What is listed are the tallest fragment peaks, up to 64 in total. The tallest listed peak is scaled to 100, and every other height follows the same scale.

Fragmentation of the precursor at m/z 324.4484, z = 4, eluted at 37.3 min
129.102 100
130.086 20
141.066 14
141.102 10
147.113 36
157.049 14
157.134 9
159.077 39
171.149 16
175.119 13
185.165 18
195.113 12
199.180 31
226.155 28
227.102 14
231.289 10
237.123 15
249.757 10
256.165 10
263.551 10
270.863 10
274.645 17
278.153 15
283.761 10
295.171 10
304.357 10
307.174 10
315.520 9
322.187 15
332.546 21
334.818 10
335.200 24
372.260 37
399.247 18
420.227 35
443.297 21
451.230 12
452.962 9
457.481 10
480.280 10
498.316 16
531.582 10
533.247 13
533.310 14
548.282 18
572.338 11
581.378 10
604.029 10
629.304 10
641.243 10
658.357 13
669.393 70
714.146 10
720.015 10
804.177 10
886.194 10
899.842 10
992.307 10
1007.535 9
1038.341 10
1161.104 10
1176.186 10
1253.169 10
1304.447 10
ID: DALVVKPEAPKK
Match confidence: 0.99
Other contenders: n/a
Molecular formula: C59H103N15O17 | Theoretical neutral mass: 1293.7656 Da | Precursor mass error: -0.9 ppm | Intensity explained: 40% | Bonds covered: 7 of 11 | Protein match: Adenylosuccinate synthetase, chloroplastic (PURA, A8IW34) | Residues: 452-463 | Species: Chlamydomonas reinhardtii
Fragment assignments: 147.113 [y_1] | 372.260 [y_3] | 443.297 [y_4] | 572.338 [y_5] | 669.393 [y_6] | 335.200 [y_6++] | 399.247 [y_7++] | 498.316 [y_9++] | 332.546 [y_9+++] | 129.102 [y_1-H2O] | 130.086 [y_1-NH3] | 480.280 [b_5-H2O] | 159.077 [a_2]

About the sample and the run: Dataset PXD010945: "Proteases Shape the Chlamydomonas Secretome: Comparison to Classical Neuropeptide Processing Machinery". The specimen is from Chlamydomonas reinhardtii. Recorded for this sample: material: soluble secretome of mating gametes; extract: SDS-PAGE gel slice, tryptic digest. Digestion enzyme: trypsin. Instrument = Orbitrap Fusion.